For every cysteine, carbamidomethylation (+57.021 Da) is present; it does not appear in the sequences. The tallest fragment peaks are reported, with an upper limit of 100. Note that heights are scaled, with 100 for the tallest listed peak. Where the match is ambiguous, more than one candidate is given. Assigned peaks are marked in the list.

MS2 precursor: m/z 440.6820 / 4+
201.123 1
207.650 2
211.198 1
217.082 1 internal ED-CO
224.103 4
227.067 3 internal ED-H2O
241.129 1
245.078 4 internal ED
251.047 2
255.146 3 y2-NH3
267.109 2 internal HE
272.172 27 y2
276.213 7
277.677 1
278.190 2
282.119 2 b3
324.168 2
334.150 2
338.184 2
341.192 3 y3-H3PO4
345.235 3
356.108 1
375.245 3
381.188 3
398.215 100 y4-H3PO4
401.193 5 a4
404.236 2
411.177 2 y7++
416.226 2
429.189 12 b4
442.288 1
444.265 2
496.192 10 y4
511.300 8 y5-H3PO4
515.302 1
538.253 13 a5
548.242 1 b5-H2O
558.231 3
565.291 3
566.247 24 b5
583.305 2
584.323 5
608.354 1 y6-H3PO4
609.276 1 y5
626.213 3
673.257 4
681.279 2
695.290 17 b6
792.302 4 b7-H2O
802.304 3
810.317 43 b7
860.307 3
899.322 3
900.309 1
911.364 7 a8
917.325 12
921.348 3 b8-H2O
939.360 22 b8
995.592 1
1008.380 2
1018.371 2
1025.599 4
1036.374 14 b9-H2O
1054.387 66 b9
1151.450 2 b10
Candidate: HGSFHEDEDPIGS(ph)PR (0.99)
Mods: phosphorylation on S13
Formula: C71H103N22O29P
Calculated mass: 1758.6999 Da
Intensity explained: 80%
Bond coverage: 10 of 14
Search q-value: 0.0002

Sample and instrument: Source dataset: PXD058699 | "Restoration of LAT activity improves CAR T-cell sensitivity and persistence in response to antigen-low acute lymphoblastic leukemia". Sampled organism(s): Homo sapiens. enzyme=trypsin. The data come from Q Exactive HF-X. Where isotope peaks gave a fragment's charge, it was converted to its singly charged m/z.